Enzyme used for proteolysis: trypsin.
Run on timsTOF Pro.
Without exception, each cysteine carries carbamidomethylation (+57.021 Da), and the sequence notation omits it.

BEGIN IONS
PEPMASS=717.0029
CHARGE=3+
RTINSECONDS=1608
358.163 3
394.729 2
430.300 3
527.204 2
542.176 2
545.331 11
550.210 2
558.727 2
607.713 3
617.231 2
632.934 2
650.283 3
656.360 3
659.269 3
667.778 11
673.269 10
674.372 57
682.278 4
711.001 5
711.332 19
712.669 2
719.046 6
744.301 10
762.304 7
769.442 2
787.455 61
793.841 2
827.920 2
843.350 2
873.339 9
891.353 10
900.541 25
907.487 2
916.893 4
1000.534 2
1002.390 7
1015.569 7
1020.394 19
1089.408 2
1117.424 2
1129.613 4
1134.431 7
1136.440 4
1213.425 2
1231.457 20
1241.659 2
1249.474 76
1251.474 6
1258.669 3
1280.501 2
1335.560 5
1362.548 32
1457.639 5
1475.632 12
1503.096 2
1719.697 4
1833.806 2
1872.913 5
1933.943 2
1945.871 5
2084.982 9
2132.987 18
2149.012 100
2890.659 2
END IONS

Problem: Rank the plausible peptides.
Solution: EM(ox)EREAEENDLLEDILGK [secure, 99%]

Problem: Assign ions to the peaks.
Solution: int(LED) at 358.163; y4 at 430.300; y5 at 545.331; b9-H2O++ at 558.727; y6-H2O at 656.360; b5-H2O at 673.269; y6 at 674.372; parent-H2O+++ at 711.001; parent-NH3+++ at 711.332; b6-H2O at 744.301; b6 at 762.304; y7-H2O at 769.442; y7 at 787.455; b13-H2O++ at 793.841; b7-H2O at 873.339; b7 at 891.353; y8 at 900.541; b15++ at 916.893; b8-H2O at 1002.390; y9 at 1015.569; b8 at 1020.394; b9-NH3 at 1117.424; y10 at 1129.613; b9 at 1134.431; b10-H2O at 1231.457; b10 at 1249.474; y11 at 1258.669; b11 at 1362.548; b12-H2O at 1457.639; b12 at 1475.632; b14 at 1719.697; y16 at 1872.913; b16 at 1945.871

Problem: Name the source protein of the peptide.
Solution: Disks large-associated protein 2 (Dlgap2, Q8BJ42), residues 892 to 909.

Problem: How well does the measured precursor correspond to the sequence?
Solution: Against the calculated m/z of 717.0037, the error is -1.1 ppm.

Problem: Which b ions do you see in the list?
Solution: b6, b7, b8, b9, b10, b11, b12, b14, b15 and b16.

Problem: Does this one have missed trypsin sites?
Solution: The number of missed sites is 1: after R4.